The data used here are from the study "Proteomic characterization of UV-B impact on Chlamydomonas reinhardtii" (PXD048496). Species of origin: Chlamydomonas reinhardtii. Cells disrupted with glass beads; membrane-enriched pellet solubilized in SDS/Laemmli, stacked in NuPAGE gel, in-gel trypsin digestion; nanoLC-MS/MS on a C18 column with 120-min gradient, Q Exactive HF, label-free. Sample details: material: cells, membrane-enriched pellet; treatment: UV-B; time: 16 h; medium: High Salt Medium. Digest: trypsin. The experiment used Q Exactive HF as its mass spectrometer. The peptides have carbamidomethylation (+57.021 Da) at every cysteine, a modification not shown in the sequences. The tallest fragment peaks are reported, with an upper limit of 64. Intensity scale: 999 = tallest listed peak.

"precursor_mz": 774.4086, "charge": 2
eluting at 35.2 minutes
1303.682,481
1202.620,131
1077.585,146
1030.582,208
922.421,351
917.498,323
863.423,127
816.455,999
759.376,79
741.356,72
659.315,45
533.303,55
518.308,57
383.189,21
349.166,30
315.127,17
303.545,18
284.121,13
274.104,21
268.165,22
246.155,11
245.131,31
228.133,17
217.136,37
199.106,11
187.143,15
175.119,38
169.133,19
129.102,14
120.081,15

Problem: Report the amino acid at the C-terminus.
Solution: R, arginine.

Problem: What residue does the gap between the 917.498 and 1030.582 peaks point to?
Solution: The difference is 113.084, which corresponds to leucine or isoleucine (L/I), residue mass 113.084.

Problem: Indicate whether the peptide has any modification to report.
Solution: Nope.

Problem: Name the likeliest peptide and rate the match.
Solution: LMTGDLTPSVGTVTR (very strong, 99%)

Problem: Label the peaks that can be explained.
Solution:
175.119: y(1)
199.106: internal-TP
217.136: a(2)
245.131: b(2)
274.104: internal-TGD
533.303: y(5)
816.455: y(8)
917.498: y(9)
1030.582: y(10)
1202.620: y(12)
1303.682: y(13)

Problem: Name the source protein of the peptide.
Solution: ABC transporter domain-containing protein (CHLRE_11g467781v5, A0A2K3D802), residues 425 to 439.

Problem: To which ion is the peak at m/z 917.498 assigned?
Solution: The peak at m/z 917.498 is assigned to y(9), which represents the last 9 residues (TPSVGTVTR), charge 1+.

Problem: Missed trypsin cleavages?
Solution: None were missed.